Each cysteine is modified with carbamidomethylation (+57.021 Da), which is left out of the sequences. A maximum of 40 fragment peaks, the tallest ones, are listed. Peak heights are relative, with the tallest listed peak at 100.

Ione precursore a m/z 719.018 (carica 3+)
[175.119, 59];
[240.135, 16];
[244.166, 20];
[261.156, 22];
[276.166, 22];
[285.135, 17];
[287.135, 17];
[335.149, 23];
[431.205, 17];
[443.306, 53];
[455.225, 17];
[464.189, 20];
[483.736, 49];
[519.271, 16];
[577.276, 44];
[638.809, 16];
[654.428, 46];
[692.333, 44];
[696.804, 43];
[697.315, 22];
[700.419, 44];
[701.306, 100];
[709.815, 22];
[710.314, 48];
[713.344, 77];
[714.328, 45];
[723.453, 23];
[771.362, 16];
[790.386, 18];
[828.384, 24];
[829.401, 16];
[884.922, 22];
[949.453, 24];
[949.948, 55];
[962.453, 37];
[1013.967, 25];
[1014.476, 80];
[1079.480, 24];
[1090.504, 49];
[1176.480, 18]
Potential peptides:
- KEELNSAHGVQTFHIECR, probability 0.99
Formula: C91H143N29O30S | Monoisotopic mass: 2154.0276 Da | Backbone bonds with an ion: 16 of 17 | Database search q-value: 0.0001 | Organism: Psylliodes chrysocephalus | Measured neutral mass: 2154.032 Da
Peak identities: 175.119 is y1 | 240.135 is b2-H2O | 285.135 is FH internal | 335.149 is y2 | 431.205 is y6++ | 455.225 is b8++ | 464.189 is y3 | 483.736 is b9++ | 577.276 is y4 | 638.809 is b12-H2O++ | 692.333 is y11++ | 697.315 is y5-NH3 | 713.344 is parent-NH3+++ | 714.328 is y5 | 771.362 is y13++ | 828.384 is y14++ | 884.922 is y15++ | 949.453 is y16++ | 962.453 is y7 | 1013.967 is y17++ | 1090.504 is y8

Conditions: This one is from Psylliodes chrysocephalus. Conditions of this sample: material: whole body, adult females (pool of 4). Cleaved with trypsin. Measured on Q Exactive (HCD).